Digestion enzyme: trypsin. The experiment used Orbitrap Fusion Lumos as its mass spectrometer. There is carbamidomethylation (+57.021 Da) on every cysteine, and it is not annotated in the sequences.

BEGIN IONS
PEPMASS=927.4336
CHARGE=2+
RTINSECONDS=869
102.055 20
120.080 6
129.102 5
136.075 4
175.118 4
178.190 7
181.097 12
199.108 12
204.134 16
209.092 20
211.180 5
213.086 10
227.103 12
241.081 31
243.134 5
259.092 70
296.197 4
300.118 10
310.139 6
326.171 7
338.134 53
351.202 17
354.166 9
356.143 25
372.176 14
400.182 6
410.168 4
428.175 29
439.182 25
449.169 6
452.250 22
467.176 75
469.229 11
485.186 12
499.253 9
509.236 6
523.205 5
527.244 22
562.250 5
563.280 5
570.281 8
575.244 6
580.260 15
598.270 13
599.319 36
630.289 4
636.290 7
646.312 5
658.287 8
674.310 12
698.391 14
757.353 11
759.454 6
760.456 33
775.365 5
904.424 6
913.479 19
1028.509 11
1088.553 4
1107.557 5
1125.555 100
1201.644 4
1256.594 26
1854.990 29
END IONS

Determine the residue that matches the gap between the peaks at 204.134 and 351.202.
The gap equals 147.068 and corresponds to phenylalanine (F), which has a residue mass of 147.068.

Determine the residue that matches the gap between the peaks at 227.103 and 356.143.
Spacing 129.040 -> glutamate (E), residue mass 129.043.

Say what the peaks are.
102.055 = a1, 120.080 = imm. F, 129.102 = y1-H2O, 199.108 = a2, 204.134 = y2, 209.092 = b2-H2O, 213.086 = PD internal, 227.103 = b2, 241.081 = EE-H2O internal, 243.134 = EL internal, 259.092 = EE internal, 300.118 = PDS internal, 338.134 = b3-H2O, 351.202 = y3, 354.166 = EEL-H2O internal, 356.143 = b3, 372.176 = EEL internal, 428.175 = PDSGA internal, 452.250 = y4, 467.176 = b4-H2O, 469.229 = PEEL internal, 485.186 = b4, 527.244 = PDSGAV internal, 563.280 = y11++, 580.260 = b5-H2O, 598.270 = b5, 599.319 = y5, 698.391 = y6, 913.479 = y9, 1028.509 = y10, 1107.557 = y11-H2O, 1125.555 = y11, 1256.594 = y12

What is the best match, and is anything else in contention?
1. EPEELMPDSGAVFTFGK	confident, 99%

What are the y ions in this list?
y2, y3, y4, y5, y6, y9, y10, y11 and y12.

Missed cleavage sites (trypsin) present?
Zero missed sites.

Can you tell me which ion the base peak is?
For m/z 1125.555, the assignment is y11: the last 11 residues (PDSGAVFTFGK), charge 1+.